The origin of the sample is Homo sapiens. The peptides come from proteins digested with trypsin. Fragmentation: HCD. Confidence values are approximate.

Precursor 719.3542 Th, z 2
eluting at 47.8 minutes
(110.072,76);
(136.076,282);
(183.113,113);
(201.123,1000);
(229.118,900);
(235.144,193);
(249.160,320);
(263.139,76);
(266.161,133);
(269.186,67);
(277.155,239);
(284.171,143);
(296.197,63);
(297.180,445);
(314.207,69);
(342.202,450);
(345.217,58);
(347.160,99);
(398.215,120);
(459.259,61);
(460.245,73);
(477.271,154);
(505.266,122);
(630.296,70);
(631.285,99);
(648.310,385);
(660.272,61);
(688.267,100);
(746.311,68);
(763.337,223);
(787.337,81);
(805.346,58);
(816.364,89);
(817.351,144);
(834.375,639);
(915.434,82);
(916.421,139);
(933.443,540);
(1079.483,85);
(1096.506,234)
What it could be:
#1 N[Deamidated]LLYVADSYNHK 0.99
Molecular formula: C65H96N16O21
Precursor mass error: +0.2 ppm
Explained intensity: 85%
From protein: NHL repeat-containing protein 2 (NHLRC2, Q8NBF2)
Location: 487-498
Taxon: Homo sapiens
Precursor neutral mass: 1436.694 Da
Peak annotations: imm. H (110.072), imm. Y (136.076), a2 (201.123), b2 (229.118), int. YV-CO (235.144), int. LY-CO (249.160), int. YV (263.139), y2-H2O (266.161), int. LY (277.155), y2 (284.171), a3 (314.207), b3 (342.202), y3 (398.215), a4 (477.271), b4 (505.266), y5-H2O (630.296), y5-NH3 (631.285), y5 (648.310), y6-NH3 (746.311), y6 (763.337), y7-H2O (816.364), y7-NH3 (817.351), y7 (834.375), y8-H2O (915.434), y8-NH3 (916.421), y8 (933.443), y9-NH3 (1079.483), y9 (1096.506)